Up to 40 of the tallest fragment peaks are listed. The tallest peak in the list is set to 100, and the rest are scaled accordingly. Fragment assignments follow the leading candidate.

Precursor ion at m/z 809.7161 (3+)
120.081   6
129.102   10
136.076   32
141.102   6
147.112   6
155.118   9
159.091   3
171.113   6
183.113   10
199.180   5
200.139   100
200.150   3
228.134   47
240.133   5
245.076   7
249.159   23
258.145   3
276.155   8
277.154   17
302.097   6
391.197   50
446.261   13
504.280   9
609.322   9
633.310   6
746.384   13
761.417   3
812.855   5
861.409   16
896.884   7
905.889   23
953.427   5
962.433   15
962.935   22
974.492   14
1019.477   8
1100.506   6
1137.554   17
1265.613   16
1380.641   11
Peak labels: 147.112 (y1 +K), 276.155 (y2 +E), 446.261 (y4 +GL), 609.322 (y5 +Y), 746.384 (y6 +H), 861.409 (y7 +D), 974.492 (y8 +I), 1137.554 (y9 +Y), 1265.613 (y11 +GA), 633.310 (y11++), 1380.641 (y12 +N[Deamidated]), 812.855 (y14++ +DE), 905.889 (y16++ +GE), 962.433 (y17++ +L), 1100.506 (y19++ +YI), 228.134 (b2 +NI), 391.197 (b3 +Y), 504.280 (b4 +I), 129.102 (y1-H2O), 258.145 (y2-H2O), 896.884 (y16-H2O++), 953.427 (y17-H2O++), 200.139 (a2), 171.113 (int LG), 245.076 (int ED), 249.159 (int IY-CO), 277.154 (int IY), 302.097 (int GED), 136.076 (imm. Y), 962.935 (y17++ M+1)
Best hit: NIYILGEDEN[Deamidated]GAYIDHYGLEK 99%
Molecular formula: C109H159N25O38; Intensity explained: 90%; Backbone bonds with an ion: 15 of 20; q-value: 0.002; Neutral mass: 2426.126 Da

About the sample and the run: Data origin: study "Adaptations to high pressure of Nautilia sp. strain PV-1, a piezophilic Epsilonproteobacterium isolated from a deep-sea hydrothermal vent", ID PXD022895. Species: Nautilia sp. PV-1. Recorded for this sample: strain: PV-1; material: cells; genome: NZ_CP026530. enzyme=trypsin. For these measurements the instrument was Q Exactive HF.